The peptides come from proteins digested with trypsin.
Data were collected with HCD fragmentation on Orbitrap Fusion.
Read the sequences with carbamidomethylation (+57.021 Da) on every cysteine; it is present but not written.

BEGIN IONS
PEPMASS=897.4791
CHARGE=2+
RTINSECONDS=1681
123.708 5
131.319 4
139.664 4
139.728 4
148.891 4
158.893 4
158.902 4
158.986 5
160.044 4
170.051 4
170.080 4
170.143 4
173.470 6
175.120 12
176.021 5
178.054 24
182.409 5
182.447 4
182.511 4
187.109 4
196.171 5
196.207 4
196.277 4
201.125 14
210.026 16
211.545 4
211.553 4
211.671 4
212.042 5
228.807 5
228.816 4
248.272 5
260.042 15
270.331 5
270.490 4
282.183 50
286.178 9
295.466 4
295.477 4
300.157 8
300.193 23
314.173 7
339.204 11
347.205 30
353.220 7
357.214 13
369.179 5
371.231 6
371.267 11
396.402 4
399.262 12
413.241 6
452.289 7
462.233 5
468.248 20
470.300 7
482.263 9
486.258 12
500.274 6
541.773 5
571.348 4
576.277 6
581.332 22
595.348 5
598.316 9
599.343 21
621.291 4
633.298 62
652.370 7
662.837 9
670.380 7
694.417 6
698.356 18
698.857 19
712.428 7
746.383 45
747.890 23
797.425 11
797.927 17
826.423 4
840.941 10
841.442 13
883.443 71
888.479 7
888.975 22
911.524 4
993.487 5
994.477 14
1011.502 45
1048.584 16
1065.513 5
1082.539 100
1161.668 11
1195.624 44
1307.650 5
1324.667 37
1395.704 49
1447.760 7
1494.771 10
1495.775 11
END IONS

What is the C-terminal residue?
R, that is, arginine.

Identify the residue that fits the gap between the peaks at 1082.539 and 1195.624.
Here the gap is 113.085, a match for leucine or isoleucine (L/I) with its residue mass of 113.084.

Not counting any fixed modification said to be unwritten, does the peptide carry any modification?
No modifications to list.

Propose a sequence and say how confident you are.
ISVVAEIAQHLGNDTAR (99%)

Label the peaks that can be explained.
175.120 [y1 +R], 347.205 [y3 +TA], 462.233 [y4 +D], 576.277 [y5 +N], 633.298 [y6 +G], 746.383 [y7 +L], 883.443 [y8 +H], 1011.502 [y9 +Q], 1082.539 [y10 +A], 541.773 [y10++], 1195.624 [y11 +I], 598.316 [y11++], 1324.667 [y12 +E], 662.837 [y12++], 1395.704 [y13 +A], 698.356 [y13++], 1494.771 [y14 +V], 747.890 [y14++], 797.425 [y15++ +V], 840.941 [y16++ +S], 201.125 [b2 +IS], 300.193 [b3 +V], 399.262 [b4 +V], 470.300 [b5 +A], 599.343 [b6 +E], 712.428 [b7 +I], 911.524 [b9 +AQ], 1048.584 [b10 +H], 1161.668 [b11 +L], 581.332 [b11++], 1447.760 [b14 +GND], 993.487 [y9-H2O], 994.477 [y9-NH3], 1065.513 [y10-NH3], 1307.650 [y12-NH3], 282.183 [b3-H2O], 452.289 [b5-H2O], 694.417 [b7-H2O], 371.267 [a4], 571.348 [a6], 888.479 [parent-H2O++], 888.975 [parent-NH3++], 187.109 [SV internal], 286.178 [SVV internal], 300.157 [VAE internal], 314.173 [AEI internal], 357.214 [SVVA internal], 413.241 [VAEI internal], 698.857 [y13++ iso1], 797.927 [y15++ iso1], 841.442 [y16++ iso1], 1495.775 [y14 iso1]

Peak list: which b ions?
b2, b3, b4, b5, b6, b7, b9, b10, b11 and b14.